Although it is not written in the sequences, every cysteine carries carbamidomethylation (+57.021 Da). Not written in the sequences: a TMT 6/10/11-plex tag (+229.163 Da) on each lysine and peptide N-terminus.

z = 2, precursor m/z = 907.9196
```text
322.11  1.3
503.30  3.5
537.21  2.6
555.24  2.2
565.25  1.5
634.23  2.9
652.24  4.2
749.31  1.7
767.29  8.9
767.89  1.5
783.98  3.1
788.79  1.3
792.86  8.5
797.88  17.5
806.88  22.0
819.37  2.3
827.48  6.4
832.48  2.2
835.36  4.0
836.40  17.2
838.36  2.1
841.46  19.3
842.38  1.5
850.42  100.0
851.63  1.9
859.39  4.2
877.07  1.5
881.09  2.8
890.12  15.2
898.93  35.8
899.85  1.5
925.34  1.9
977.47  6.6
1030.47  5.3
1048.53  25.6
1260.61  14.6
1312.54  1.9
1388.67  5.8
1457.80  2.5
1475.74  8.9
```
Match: GSEGTGTASAPDQSHSP, 99%
Modifications: only the fixed ones; Elemental formula: C70[13C]4H116N21[15N]O31; Calculated monoisotopic mass: 1813.8281 Da; Share of listed intensity explained: 78%; Cleavages seen: 9 of 16; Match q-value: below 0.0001; Organism: Rattus norvegicus; Observed mass: 1813.825 Da
Interpreted peaks: 503.30 -> b3 | 537.21 -> y5-H2O | 555.24 -> y5 | 652.24 -> y6-H2O | 749.31 -> y7-H2O | 767.29 -> y7 | 797.88 -> b15-H2O²⁺ | 806.88 -> b15²⁺ | 819.37 -> b7 | 838.36 -> y8 | 841.46 -> b16-H2O²⁺ | 850.42 -> b16²⁺ | 898.93 -> precursor-H2O²⁺ | 977.47 -> b9 | 1030.47 -> b10-H2O | 1048.53 -> b10 | 1260.61 -> b12 | 1388.67 -> b13 | 1457.80 -> b14-H2O | 1475.74 -> b14

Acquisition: organism=Rattus norvegicus. Conditions of this sample: strain: Han Wistar (RjHan:WI); time: 12 weeks on diet; diet: CDAA and CSAA animals mixed in one TMT plex. The digest was prepared with trypsin. Instrument: Orbitrap Fusion Lumos; fragmentation: CID. Fragments were measured at unit resolution, so match them within 0.5 m/z.